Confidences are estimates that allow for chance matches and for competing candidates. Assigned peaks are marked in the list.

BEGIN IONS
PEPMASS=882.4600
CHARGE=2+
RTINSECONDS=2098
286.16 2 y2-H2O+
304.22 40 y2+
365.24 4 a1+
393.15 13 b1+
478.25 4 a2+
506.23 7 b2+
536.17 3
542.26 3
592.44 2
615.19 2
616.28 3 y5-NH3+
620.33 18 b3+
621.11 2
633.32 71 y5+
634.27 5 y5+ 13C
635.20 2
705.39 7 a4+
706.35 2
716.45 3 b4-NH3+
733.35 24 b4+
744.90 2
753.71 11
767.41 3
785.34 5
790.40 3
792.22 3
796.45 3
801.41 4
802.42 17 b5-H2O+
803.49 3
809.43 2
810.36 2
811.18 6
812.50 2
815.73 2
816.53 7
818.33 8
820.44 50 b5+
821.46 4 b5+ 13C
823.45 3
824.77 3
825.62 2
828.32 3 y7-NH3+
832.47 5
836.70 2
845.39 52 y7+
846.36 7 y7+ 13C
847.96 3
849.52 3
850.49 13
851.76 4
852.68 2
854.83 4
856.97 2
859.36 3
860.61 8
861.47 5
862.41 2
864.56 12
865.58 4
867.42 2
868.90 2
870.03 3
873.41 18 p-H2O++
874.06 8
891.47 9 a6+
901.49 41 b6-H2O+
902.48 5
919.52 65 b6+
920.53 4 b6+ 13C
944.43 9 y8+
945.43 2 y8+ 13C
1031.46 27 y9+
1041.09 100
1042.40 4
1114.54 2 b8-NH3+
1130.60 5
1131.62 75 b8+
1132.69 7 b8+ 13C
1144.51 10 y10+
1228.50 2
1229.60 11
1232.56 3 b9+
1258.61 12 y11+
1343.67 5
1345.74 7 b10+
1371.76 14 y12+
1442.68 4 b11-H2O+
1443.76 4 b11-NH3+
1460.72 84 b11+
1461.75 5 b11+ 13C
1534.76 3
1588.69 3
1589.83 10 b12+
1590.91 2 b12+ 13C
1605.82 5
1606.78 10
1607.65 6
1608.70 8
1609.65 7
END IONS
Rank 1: [TMT6plex]-M[Dioxidation]INLSVPDTIDER - 90%
PTMs: a TMT 6/10/11-plex tag on the N-terminus and dioxidation on M1
Chemical formula: C71[13C]4H127N18[15N]O27S
Precursor error: +4.6 ppm
Bonds covered: 11 of 12
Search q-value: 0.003
Observed mass: 1762.905 Da

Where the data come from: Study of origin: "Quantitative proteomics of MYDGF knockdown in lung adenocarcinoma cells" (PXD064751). Organism(s): Homo sapiens. Proteolytic enzyme: trypsin. Fragmentation: CID; instrument: Orbitrap Fusion Lumos. Fragment m/z values are accurate only to about 0.5.